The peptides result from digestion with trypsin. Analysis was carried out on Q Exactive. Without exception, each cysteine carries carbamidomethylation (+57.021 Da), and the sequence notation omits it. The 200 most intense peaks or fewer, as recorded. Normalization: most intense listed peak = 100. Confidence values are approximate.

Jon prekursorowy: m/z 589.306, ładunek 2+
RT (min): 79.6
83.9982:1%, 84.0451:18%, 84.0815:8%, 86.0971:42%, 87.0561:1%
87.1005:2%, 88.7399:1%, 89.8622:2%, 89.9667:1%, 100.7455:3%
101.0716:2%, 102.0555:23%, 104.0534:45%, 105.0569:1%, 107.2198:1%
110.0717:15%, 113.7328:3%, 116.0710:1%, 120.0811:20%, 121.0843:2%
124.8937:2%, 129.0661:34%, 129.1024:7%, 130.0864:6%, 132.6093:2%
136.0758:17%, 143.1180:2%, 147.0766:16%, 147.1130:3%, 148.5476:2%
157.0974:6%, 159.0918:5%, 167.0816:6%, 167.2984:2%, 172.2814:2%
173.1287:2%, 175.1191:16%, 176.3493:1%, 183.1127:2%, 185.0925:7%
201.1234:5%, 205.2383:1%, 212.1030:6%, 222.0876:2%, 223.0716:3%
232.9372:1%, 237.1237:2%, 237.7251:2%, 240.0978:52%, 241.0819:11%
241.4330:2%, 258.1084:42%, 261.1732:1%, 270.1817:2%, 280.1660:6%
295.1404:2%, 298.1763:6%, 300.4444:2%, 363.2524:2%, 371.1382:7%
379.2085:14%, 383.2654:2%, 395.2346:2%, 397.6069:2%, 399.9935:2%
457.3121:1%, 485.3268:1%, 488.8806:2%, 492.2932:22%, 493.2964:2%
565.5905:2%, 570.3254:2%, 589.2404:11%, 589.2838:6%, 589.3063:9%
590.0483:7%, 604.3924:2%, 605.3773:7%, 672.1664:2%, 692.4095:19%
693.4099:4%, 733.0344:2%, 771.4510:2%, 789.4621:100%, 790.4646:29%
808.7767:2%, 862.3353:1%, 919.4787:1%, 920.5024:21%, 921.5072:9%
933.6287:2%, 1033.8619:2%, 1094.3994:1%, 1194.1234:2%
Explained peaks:
175.1191  y(1)
379.2085  y(3)
492.2932  y(4)
605.3773  y(5)
692.4095  y(6)
789.4621  y(7)
395.2346  y(7) 2+
920.5024  y(8)
258.1084  b(2)
771.4510  y(7)-H2O
240.0978  b(2)-H2O
241.0819  b(2)-NH3
371.1382  b(3)-H2O
102.0555  a(1)
589.3063  precursor 2+
157.0974  internal PS-CO
167.0816  internal PS-H2O
173.1287  internal SI-CO
183.1127  internal SI-H2O
185.0925  internal PS
201.1234  internal SI
280.1660  internal PSI-H2O
298.1763  internal PSI
84.0451  immonium E-H2O
86.0971  immonium L/I
101.0716  immonium Q
104.0534  immonium M
120.0811  immonium F
87.1005  immonium L/I M+1
105.0569  immonium M M+1
121.0843  immonium F M+1
493.2964  y(4) M+1
693.4099  y(6) M+1
790.4646  y(7) M+1
921.5072  y(8) M+1
Rank 1: EQMPSILGFR
Match confidence: high
Could also be: n/a
Molecular formula: C52H84N14O15S; Explained intensity: 72%; Bonds covered: 7 of 9; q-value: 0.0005; Neutral mass: 1176.597 Da; Order taken from the database: E1-Q2, G8-F9